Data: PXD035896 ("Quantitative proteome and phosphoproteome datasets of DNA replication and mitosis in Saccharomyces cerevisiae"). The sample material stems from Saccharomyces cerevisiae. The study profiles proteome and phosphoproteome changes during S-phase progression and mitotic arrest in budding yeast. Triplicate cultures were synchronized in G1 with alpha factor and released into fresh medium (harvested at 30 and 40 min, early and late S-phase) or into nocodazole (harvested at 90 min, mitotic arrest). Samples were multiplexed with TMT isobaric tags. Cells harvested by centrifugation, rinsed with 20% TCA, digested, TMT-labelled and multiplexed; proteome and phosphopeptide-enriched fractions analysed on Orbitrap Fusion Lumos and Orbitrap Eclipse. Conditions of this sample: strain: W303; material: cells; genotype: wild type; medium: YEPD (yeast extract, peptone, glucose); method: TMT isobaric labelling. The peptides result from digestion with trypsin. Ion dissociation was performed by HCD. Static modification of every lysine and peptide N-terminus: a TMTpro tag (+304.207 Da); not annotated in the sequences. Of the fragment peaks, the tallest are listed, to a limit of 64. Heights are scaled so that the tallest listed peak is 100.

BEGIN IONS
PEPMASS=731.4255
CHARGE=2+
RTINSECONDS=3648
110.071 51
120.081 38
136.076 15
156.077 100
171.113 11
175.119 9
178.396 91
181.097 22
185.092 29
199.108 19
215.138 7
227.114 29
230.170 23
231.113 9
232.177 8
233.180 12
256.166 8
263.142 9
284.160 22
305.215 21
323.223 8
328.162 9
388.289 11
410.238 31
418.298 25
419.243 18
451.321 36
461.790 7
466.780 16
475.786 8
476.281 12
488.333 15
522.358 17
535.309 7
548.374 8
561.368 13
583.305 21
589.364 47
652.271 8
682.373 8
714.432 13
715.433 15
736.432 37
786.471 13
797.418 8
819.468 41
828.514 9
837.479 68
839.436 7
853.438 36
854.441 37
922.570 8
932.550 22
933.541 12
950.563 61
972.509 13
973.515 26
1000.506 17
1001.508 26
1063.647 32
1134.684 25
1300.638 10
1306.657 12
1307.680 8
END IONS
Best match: NGIFTILATAH - almost certain
Modified residues: only the fixed ones; Chemical formula: C61[13C]7H109N15[15N]2O18; Calculated monoisotopic mass: 1460.8312 Da; Error: +3.6 ppm; Explained intensity: 45%; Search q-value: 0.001; Source protein: Ribosome-associated complex subunit SSZ1 (SSZ1, P38788); Location: 213-223; Precursor neutral mass: 1460.836 Da; Specificity: one end was not made by the enzyme; Order not shown by the fragments: N1-G2
Assignments:
imm H 110.071
imm F 120.081
y1 156.077
internal GI 171.113
internal TI 215.138
y2 227.114
intact tag 305.215
y3 328.162
b2 476.281
a3 561.368
b3 589.364
b4 736.432
b5-H2O 819.468
b5 837.479
a6 922.570
b6-H2O 932.550
b6-NH3 933.541
b6 950.563
b7 1063.647
b8 1134.684